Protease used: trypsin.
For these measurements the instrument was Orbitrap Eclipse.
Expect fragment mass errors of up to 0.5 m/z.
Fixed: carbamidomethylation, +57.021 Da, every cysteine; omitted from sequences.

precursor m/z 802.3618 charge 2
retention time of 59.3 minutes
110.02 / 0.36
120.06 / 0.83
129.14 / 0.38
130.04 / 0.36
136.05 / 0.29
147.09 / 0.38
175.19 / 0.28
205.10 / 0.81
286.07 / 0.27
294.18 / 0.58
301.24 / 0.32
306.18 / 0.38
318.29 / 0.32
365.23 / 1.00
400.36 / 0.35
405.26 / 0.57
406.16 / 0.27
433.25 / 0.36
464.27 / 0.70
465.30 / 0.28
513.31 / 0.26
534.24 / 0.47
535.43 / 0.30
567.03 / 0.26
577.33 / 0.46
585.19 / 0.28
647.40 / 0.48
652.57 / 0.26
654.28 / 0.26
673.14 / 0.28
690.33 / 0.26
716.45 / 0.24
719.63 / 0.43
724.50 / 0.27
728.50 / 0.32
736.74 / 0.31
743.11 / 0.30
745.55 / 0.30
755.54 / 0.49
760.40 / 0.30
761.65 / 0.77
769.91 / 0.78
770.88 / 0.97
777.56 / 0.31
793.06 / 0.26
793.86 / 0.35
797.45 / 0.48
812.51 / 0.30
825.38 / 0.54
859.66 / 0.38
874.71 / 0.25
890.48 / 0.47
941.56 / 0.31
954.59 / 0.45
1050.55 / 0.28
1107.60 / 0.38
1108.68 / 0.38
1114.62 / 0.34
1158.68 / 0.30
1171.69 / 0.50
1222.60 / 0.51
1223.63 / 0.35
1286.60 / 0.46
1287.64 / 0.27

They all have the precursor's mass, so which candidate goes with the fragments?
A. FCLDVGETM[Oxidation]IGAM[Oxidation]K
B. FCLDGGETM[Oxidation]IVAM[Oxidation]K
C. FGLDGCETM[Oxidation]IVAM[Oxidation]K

The answer is C.

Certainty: 99%
Peak identities: 129.14 (y1-H2O), 147.09 (y1), 205.10 (b2), 294.18 (y2), 318.29 (b3), 365.23 (y3), 405.26 (a4), 433.25 (b4), 464.27 (y4), 465.30 (y4 13C), 577.33 (y5), 724.50 (y6), 825.38 (y7), 954.59 (y8), 1114.62 (y9), 1171.69 (y10), 1286.60 (y11), 1287.64 (y11 13C)